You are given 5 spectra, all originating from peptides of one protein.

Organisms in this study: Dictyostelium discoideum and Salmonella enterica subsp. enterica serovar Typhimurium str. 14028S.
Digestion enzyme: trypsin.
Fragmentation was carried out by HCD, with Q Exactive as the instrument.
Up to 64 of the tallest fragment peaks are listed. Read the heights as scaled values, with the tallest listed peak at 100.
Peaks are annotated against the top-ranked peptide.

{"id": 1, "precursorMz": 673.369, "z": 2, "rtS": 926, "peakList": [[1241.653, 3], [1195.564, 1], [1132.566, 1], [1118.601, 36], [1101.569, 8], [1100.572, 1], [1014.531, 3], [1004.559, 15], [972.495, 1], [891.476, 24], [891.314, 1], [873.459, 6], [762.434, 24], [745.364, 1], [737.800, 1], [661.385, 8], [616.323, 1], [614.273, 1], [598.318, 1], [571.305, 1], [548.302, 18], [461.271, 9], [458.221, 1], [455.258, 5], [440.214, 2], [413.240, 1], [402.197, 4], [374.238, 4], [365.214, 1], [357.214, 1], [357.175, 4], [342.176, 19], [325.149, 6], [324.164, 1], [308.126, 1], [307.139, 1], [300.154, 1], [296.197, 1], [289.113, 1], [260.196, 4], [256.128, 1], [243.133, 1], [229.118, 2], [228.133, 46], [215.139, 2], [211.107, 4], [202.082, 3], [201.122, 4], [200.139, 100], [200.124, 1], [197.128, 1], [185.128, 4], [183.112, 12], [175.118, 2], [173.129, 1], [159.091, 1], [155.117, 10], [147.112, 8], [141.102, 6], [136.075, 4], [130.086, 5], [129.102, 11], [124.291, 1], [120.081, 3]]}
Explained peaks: [(147.112, "y1"), (260.196, "y2"), (374.238, "y3"), (461.271, "y4"), (548.302, "y5"), (661.385, "y6"), (762.434, "y7"), (891.476, "y8"), (1004.559, "y9"), (1118.601, "y10"), (228.133, "b2"), (342.176, "b3"), (455.258, "b4"), (972.495, "b9"), (129.102, "y1-18"), (130.086, "y1-17"), (357.214, "y3-17"), (873.459, "y8-18"), (1101.569, "y10-17"), (211.107, "b2-17"), (324.164, "b3-18"), (325.149, "b3-17"), (200.139, "a2"), (173.129, "int(LS-28)"), (183.112, "int(LS-18)"), (197.128, "int(TL-18)"), (201.122, "int(LS)"), (202.082, "int(SN)"), (215.139, "int(TL)"), (243.133, "int(LE)"), (289.113, "int(SSN)"), (357.175, "int(NLE)"), (402.197, "int(LSSN)"), (458.221, "int(NLET)")]
Best match: NINLETLSSNIK
Match probability: 0.99
Alternative assignments: none close

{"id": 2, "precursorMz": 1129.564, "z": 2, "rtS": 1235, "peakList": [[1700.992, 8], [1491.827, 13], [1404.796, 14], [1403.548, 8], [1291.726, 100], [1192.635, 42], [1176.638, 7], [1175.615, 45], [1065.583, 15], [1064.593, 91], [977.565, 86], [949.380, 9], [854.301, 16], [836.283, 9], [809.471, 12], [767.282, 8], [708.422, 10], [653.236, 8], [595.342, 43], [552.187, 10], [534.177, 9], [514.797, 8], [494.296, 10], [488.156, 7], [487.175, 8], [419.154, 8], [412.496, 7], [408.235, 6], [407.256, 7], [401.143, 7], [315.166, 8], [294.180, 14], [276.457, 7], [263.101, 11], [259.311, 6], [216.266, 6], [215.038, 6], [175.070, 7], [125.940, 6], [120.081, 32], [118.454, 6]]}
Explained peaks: [(294.180, "y2"), (407.256, "y3"), (494.296, "y4"), (595.342, "y5"), (708.422, "y6"), (809.471, "y7"), (977.565, "y9"), (1064.593, "y10"), (1192.635, "y11"), (1291.726, "y12"), (1404.796, "y13"), (1491.827, "y14"), (263.101, "b2"), (552.187, "b5"), (653.236, "b6"), (767.282, "b7"), (854.301, "b8"), (1175.615, "y11-17"), (419.154, "b4-18"), (534.177, "b5-18"), (949.380, "b9-18"), (175.070, "int(SS)"), (315.166, "int(NSI)"), (120.081, "F immonium")]
Best match: FDSSDTNSIVQSPATITSIFK
Match probability: 0.99
Alternative assignments: none close

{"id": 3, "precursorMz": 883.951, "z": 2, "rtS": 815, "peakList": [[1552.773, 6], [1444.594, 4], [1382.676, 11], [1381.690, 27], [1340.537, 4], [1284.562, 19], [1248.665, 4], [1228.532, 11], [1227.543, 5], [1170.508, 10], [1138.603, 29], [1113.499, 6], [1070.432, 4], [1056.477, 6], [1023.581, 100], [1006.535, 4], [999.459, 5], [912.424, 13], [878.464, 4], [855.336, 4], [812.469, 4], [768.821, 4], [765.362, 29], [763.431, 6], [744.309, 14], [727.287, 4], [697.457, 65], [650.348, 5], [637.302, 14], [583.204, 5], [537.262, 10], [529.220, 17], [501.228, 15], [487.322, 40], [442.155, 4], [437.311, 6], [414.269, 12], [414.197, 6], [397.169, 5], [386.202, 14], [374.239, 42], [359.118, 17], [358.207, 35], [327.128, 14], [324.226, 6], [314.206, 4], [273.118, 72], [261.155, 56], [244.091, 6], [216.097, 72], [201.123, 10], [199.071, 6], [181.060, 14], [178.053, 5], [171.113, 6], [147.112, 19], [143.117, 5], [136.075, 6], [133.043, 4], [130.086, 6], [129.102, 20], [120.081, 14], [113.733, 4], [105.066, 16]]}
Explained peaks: [(147.112, "y1"), (261.155, "y2"), (374.239, "y3"), (487.322, "y4"), (697.457, "y6"), (1023.581, "y9"), (1138.603, "y10"), (1381.690, "y12"), (216.097, "b2"), (273.118, "b3"), (386.202, "b4"), (501.228, "b5"), (744.309, "b7"), (1070.432, "b10"), (129.102, "y1-18"), (130.086, "y1-17"), (199.071, "b2-17"), (727.287, "b7-17"), (358.207, "a4"), (143.117, "int(GI-28)"), (171.113, "int(GI)"), (244.091, "int(DQ)"), (324.226, "int(PIL)"), (327.128, "int(DPN)"), (359.118, "int(DQD)"), (414.197, "int(QGID)"), (437.311, "int(PILL)"), (442.155, "int(DPND)"), (537.262, "int(PNDPI)"), (650.348, "int(PNDPIL)")]
Best match: SQGIDQDPNDPILLNK
Match probability: 0.99
Alternative assignments: none close
Probable second peptide in the scan: FSSC[Carbamidomethyl]GGGGGSFGAGGGFGSR/2 at m/z 883.37, with y7 637.302, y9 765.362, y10 912.424, y11 999.459, y12 1056.477, y13 1113.499, y15 1227.543, y16 1284.562, y17 1444.594

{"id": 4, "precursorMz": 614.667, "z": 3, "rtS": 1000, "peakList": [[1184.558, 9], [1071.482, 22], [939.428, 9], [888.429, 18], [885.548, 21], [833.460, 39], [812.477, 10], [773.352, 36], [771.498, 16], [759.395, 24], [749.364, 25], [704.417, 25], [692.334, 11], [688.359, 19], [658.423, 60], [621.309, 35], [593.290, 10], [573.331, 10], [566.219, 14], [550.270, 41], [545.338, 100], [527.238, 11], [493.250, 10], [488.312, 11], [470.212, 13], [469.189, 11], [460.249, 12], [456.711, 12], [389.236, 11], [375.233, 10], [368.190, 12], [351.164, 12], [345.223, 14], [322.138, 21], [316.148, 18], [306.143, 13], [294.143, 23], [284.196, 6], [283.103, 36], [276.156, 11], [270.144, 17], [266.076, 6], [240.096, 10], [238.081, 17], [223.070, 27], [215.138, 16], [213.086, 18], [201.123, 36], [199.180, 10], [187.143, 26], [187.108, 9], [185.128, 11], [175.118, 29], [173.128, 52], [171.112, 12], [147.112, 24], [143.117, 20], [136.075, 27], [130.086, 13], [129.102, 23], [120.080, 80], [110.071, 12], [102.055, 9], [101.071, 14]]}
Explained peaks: [(175.118, "y1"), (375.233, "y3"), (488.312, "y4"), (545.338, "y5"), (658.423, "y6"), (771.498, "y7"), (885.548, "y8"), (215.138, "b2"), (773.352, "b7"), (1071.482, "b10"), (1184.558, "b11"), (939.428, "b9-18"), (470.212, "b9-18^2"), (527.238, "b10-18^2"), (187.143, "a2"), (284.196, "int(ILG)"), (110.071, "H immonium"), (136.075, "Y immonium")]
Best match: TLYHGSNPSNILGILSR
Match probability: 0.99
Alternative assignments: none close

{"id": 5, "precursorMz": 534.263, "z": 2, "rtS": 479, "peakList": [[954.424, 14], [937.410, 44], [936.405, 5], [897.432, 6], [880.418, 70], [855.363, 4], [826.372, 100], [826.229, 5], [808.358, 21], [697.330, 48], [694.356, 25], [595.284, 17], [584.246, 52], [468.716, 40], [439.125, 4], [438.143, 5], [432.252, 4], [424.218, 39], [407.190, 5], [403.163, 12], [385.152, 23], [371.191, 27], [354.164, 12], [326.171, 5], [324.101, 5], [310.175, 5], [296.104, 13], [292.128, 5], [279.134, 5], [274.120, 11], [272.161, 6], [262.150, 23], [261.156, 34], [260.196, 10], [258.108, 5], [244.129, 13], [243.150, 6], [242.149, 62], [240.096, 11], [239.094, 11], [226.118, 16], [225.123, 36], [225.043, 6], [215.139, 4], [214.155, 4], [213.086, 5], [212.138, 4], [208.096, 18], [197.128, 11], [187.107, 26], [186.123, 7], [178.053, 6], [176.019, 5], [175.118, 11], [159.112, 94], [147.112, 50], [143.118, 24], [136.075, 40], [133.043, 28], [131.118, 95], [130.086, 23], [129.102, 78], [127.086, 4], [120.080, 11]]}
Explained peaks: [(147.112, "y1"), (261.156, "y2"), (424.218, "y3"), (584.246, "y4"), (697.330, "y5"), (826.372, "y6"), (954.424, "y7"), (242.149, "b2"), (371.191, "b3"), (129.102, "y1-18"), (130.086, "y1-17"), (244.129, "y2-17"), (407.190, "y3-17"), (808.358, "y6-18"), (937.410, "y7-17"), (468.716, "y7-18^2"), (225.123, "b2-17"), (354.164, "b3-17"), (214.155, "a2"), (240.096, "int(QE-18)"), (258.108, "int(QE)"), (274.120, "int(LC[Carbamidomethyl])"), (296.104, "int(C[Carbamidomethyl]Y-28)"), (324.101, "int(C[Carbamidomethyl]Y)"), (385.152, "int(ELC[Carbamidomethyl]-18)"), (403.163, "int(ELC[Carbamidomethyl])"), (438.143, "int(C[Carbamidomethyl]YN)"), (133.043, "C(cam) immonium"), (136.075, "Y immonium")]
Best match: LQELC[Carbamidomethyl]YNK
Match probability: 0.99
Alternative assignments: none close

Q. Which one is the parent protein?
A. Poly [ADP-ribose] polymerase (DDB_G0286613, Q54LJ4, Dictyostelium discoideum).